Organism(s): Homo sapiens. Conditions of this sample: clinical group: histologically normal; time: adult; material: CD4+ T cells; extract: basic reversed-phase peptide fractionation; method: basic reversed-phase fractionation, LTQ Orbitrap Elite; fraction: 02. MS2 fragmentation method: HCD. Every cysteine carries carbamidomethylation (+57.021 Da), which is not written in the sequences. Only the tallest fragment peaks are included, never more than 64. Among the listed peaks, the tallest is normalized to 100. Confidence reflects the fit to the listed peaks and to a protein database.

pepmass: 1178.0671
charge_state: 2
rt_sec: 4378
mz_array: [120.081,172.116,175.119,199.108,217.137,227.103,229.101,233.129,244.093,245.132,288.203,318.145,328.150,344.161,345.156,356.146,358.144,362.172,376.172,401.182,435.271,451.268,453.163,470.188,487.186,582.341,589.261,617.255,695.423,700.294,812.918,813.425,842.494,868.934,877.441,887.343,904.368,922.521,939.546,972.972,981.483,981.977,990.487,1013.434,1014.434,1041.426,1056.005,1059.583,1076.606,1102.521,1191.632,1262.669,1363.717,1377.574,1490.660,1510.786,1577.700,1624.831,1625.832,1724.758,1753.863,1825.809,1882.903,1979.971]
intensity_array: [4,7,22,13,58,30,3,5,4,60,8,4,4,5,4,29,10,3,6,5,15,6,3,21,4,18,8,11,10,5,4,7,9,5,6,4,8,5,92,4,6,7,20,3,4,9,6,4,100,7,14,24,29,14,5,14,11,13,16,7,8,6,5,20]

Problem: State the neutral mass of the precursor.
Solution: Neutral mass = 2 × (m/z − 1.00728) = 2354.120 Da.

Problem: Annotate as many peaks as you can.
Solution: y1 +R = 175.12; y2 +I = 288.20; y3 +F = 435.27; y4 +F = 582.34; y5 +L = 695.42; y6 +F = 842.49; y7 +P = 939.55; y8 +H = 1076.61; y9 +D = 1191.63; y10 +A = 1262.67; y11 +T = 1363.72; y12 +F = 1510.79; y13 +N = 1624.83; y13²⁺ = 812.92; y14 +E = 1753.86; y14²⁺ = 877.44; y15 +E = 1882.90; y16 +P = 1979.97; y16²⁺ = 990.49; y17²⁺ +M = 1056.01; b2 +ML = 245.13; b3 +M = 376.17; y7-NH3 = 922.52; y8-NH3 = 1059.58; y14-NH3²⁺ = 868.93; y16-H2O²⁺ = 981.48; y16-NH3²⁺ = 981.98; b12-NH3²⁺ = 700.29; a2 = 217.14; int. PE-CO = 199.11; int. PE = 227.10; int. MP = 229.10; int. EN = 244.09; int. PEE = 356.15; int. MPE = 358.14; int. PEEN = 470.19; int. MPEE = 487.19; int. PEENF = 617.26; immonium F = 120.08; y13²⁺ M+1 = 813.43; y13 M+1 = 1625.83

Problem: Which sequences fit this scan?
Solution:
* MLMPEENFTADHPFLFFIR (high)

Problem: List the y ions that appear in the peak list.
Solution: y1, y2, y3, y4, y5, y6, y7, y8, y9, y10, y11, y12, y13, y14, y15, y16 and y17.